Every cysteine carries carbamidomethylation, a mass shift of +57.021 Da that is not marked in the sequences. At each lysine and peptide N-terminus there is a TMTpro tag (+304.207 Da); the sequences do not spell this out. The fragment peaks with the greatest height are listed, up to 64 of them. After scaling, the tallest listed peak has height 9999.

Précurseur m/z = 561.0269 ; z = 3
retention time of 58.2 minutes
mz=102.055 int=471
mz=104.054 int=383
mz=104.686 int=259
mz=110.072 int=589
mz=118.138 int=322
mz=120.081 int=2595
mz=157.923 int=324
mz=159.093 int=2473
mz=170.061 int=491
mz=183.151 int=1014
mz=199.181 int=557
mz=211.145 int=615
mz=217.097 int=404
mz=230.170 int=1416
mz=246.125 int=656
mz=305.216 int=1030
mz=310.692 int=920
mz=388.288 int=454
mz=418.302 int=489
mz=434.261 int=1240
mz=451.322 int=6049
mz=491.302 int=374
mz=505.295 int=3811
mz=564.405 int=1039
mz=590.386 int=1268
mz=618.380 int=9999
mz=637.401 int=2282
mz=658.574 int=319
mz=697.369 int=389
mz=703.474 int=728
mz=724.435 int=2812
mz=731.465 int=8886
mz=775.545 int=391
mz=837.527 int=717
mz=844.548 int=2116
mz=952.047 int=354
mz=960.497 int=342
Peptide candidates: {"EALLLLSWK": "99%"}
Elemental formula: C68[13C]14H135N13[15N]4O19; Monoisotopic mass: 1680.0471 Da; Backbone bonds with an ion: 8 of 8; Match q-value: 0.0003; From protein: Dipeptidyl peptidase 9 (Dpp9, Q8BVG4); Residues: 97-105; Taxon: Mus musculus; Measured neutral mass: 1680.059 Da; Order not fixed by the main ion series: none
Fragment assignments: 102.06 imm(E); 159.09 imm(W); 305.22 cleaved tag; 310.69 y2-NH3++; 434.26 b1; 451.32 y1; 505.30 b2; 590.39 a3; 618.38 b3; 637.40 y2; 703.47 a4; 724.44 y3; 731.47 b4; 837.53 y4; 844.55 b5

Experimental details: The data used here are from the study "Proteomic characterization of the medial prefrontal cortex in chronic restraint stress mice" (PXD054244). Material from Mus musculus was analysed. Experimental condition: material: medial prefrontal cortex. The proteins were cleaved with trypsin. Mass spectrometer: Orbitrap Fusion Lumos.